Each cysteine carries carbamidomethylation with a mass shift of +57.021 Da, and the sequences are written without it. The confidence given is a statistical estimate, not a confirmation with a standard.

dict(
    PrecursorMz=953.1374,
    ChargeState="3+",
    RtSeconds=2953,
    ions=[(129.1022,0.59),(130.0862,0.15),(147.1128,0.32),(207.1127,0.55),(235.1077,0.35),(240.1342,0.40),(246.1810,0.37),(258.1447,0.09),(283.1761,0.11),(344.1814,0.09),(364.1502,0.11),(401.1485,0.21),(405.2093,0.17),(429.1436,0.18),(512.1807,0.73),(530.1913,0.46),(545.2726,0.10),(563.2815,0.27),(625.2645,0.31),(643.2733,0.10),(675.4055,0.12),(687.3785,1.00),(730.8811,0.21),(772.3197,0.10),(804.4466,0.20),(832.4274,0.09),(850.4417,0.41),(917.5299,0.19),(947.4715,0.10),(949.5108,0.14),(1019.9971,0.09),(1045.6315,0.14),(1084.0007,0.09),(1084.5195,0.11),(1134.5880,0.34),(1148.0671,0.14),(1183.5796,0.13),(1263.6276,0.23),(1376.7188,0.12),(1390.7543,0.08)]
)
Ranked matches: {"SFEKAKESWEMNSEEKLEQSTIVK": "99%"}
Calculated mass: 2856.3851 Da; Error: +1.8 ppm; Bond coverage: 11 of 23; Organism: Homo sapiens
Identified fragments:
ion	m/z
y1-H2O	129.10
a2	207.11
y2	246.18
b2	235.11
y1	147.11
b5	563.28
y7	804.45
y8	917.53
y1-NH3	130.09
y19++	1148.07
y9	1045.63
y20++	1183.58
y6	675.41
b3	364.15
b5-H2O	545.27
y12	1390.75

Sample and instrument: Sample from Homo sapiens. Sample details: clinical group: histologically normal; time: fetal; material: ovary; extract: basic reversed-phase peptide fractionation; method: basic reversed-phase fractionation, LTQ Orbitrap Elite; fraction: 03. Protein cleavage by trypsin. Fragmentation = HCD.